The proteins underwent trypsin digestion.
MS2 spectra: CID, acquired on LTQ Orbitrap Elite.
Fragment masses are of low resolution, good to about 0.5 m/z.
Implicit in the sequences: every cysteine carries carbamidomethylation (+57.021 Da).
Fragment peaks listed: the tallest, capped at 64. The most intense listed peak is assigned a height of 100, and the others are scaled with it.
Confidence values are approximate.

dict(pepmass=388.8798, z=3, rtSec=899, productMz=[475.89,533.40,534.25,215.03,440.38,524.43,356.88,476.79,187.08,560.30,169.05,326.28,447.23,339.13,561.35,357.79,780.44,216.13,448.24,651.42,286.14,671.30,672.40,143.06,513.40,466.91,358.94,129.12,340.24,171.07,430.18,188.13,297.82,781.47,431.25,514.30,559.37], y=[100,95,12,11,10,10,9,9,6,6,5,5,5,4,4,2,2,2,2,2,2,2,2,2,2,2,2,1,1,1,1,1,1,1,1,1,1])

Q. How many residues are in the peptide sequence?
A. The peptide is 11 residues long.

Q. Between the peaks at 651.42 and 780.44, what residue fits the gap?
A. That is a gap of 129.02, so it matches glutamate (E) (residue mass 129.04).

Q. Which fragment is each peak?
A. 447.23 (y4); 651.42 (y6); 326.28 (y6^2); 780.44 (y7); 440.38 (y8^2); 475.89 (y9^2); 533.40 (y10^2); 215.03 (b2); 286.14 (b3); 524.43 (y10-18^2); 187.08 (a2); 781.47 (y7+i)

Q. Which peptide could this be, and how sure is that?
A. VDAVEGFATKK
Match confidence: high
Next best: nothing close

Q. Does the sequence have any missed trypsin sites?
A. 1, after K10.